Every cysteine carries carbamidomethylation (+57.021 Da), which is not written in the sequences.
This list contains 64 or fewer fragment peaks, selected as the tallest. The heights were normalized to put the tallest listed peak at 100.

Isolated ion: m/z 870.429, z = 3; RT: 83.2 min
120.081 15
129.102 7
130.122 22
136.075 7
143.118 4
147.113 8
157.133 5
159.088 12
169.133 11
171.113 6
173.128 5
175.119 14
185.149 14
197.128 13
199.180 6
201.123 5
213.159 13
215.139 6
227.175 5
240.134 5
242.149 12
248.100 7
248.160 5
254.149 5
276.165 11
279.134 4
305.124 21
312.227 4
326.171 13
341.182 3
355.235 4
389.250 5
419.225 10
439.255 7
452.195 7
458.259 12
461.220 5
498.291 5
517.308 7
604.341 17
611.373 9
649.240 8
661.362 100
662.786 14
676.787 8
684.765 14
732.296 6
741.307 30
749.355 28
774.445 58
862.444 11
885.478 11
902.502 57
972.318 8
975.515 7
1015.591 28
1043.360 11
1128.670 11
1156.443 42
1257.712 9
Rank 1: IASCWNHDGDPVELLQIGSQLTR - 0.99
Modified residues: only the fixed ones
Formula: C112H177N33O37S
Share of listed intensity explained: 64%
Bond coverage: 12 of 22
Protein match: Presequence protease, mitochondrial (Pitrm1, Q8K411)
Residues: 451-473
Measured neutral mass: 2608.265 Da
What each peak is: 143.12: int. IG-CO, 157.13: a2, 169.13: int. PV-CO, 171.11: int. IG, 175.12: y1, 197.13: int. PV, 199.18: int. LL-CO, 215.14: int. LT, 227.18: int. LL, 242.15: int. LQ, 254.15: b3-H2O, 276.17: y2, 326.17: int. PVE, 355.24: int. LLQ, 389.25: y3, 439.26: int. PVEL, 517.31: y4, 604.34: y5, 661.36: y6, 676.79: b12^2, 732.30: b13-H2O^2, 741.31: b13^2, 774.45: y7, 862.44: y16-NH3^2, 885.48: y8-NH3, 902.50: y8, 1015.59: y9, 1128.67: y10, 1156.44: b10, 1257.71: y11

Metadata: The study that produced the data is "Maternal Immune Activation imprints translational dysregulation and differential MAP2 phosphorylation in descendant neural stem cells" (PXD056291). Origin (species): Mus musculus. The sample: material: neural stem cell line from fetal forebrain. The proteins underwent trypsin digestion. MS used: Q Exactive.